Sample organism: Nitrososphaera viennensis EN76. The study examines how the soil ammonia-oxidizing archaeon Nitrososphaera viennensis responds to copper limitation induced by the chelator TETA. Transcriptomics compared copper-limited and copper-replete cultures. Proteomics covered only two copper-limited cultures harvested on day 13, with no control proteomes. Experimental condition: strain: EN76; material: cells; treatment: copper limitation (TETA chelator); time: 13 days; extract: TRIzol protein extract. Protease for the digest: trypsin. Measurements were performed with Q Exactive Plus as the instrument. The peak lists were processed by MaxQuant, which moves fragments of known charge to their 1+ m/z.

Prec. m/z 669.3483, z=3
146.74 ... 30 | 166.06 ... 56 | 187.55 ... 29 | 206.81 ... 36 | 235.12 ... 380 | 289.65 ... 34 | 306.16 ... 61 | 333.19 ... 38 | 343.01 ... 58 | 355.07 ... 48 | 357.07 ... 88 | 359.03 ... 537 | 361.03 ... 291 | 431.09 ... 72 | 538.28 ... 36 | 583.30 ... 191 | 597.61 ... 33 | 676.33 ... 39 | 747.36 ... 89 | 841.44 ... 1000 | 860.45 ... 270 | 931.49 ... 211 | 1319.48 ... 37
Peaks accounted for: {"333.19": "y3", "676.33": "y6", "747.36": "y7", "860.45": "y8", "931.49": "y9", "583.30": "y11^2", "841.44": "b7", "538.28": "b9^2", "235.12": "int. PH", "306.16": "int. PHA"}
Potential peptides:
1) EIIRVDDPHALAIDDASR - 0.90
Modified residues: none
Molecular formula: C85H140N26O30
Error: +0.1 ppm
Intensity explained: 63%
Bonds covered: 6 of 17